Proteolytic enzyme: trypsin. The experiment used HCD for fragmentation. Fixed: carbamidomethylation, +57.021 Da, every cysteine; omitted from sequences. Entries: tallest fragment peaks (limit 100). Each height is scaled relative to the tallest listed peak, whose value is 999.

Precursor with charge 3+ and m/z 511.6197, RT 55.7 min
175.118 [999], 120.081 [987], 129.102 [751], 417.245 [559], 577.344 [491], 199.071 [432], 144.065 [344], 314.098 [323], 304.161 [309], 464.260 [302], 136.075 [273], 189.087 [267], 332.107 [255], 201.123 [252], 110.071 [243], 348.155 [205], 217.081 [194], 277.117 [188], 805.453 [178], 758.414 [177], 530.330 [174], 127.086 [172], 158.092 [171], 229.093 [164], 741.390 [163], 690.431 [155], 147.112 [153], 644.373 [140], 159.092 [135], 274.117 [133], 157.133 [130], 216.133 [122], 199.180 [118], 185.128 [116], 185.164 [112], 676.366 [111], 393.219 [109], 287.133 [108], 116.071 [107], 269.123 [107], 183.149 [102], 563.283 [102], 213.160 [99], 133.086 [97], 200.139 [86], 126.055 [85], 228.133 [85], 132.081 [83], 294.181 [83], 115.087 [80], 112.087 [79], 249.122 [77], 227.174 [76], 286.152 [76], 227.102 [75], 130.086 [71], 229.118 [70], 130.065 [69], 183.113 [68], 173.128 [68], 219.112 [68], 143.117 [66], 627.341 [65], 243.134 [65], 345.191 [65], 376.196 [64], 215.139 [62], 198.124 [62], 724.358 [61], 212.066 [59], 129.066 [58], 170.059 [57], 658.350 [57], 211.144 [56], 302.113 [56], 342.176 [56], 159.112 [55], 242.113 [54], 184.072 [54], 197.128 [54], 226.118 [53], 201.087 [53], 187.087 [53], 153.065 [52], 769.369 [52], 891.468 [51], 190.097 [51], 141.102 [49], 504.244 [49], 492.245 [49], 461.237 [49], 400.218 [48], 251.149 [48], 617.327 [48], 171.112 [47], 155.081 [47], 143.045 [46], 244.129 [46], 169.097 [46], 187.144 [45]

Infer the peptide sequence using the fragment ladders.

A precursor at m/z 511.6197 with charge 3+ means a neutral mass of 1531.837 Da.

The y series is read from the C-terminus and starts from water plus a proton (19.018):
y1 175.118: +156.100 = R
y2 304.161: +129.043 = E
y3 417.245: +113.084 = L/I
y4 530.330: +113.085 = L/I
y5 644.373: +114.043 = N
y6 758.414: +114.041 = N
From the final y ion to the whole peptide (MH+): 774.43 = an unread stretch

Take a proton (1.007) as the start and read the b series from the N-terminus:
b2 216.133: +215.126 = a gap that may be K + S (this step gives no order)
b4 492.245: +276.112 = a gap that may be E + F (this step gives no order)
b5 563.283: +71.038 = A
b6 676.366: +113.083 = L/I

b 676.366 plus y 758.414 differs from the neutral mass plus two protons by 99.07 = V

These singly charged ions give only part of the sequence: {215.126}{276.112}ALVNNLLER. Each L may be isoleucine.

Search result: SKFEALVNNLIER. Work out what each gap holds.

215.126 = SK (calculated 215.127)
276.112 = FE (calculated 276.111)
The peptide's calculated mass is 1531.836 Da.

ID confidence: 0.99
Fragment annotation: 112.087 is imm R-NH3; 120.081 is imm F; 158.092 is y1-NH3; 175.118 is y1; 198.124 is b2-H2O; 216.133 is b2; 286.152 is y2-H2O; 287.133 is y2-NH3; 304.161 is y2; 342.176 is internal-NNL; 345.191 is b3-H2O; 348.155 is internal-FEA; 400.218 is y3-NH3; 417.245 is y3; 461.237 is internal-FEAL; 492.245 is b4; 530.330 is y4; 563.283 is b5; 627.341 is y5-NH3; 644.373 is y5; 658.350 is b6-H2O; 676.366 is b6; 741.390 is y6-NH3; 758.414 is y6
Probably co-isolated: DTDILAAFR (2+, m/z 511.27): 217.081 is b2; 332.107 is b3; 464.260 is y4; 577.344 is y5; 690.431 is y6; 805.453 is y7